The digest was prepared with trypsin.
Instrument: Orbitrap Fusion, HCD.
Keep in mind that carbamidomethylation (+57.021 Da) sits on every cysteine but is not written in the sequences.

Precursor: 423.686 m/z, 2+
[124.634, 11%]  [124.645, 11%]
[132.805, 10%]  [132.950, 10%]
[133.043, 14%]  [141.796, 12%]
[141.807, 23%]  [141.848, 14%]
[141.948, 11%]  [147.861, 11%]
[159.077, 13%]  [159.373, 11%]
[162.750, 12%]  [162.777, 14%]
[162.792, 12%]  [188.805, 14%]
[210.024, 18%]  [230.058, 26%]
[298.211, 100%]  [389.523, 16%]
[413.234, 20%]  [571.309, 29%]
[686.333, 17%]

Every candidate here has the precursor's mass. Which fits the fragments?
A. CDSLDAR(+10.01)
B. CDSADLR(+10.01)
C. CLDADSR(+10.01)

Candidate B, CDSADLR(+10.01). b and y ions that find a matching peak: 2 for A, 4 for B and 1 for C.

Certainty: almost certain
Peaks accounted for:
* 298.211 = y2
* 413.234 = y3
* 571.309 = y5
* 686.333 = y6
* 133.043 = a1
* 159.077 = SA internal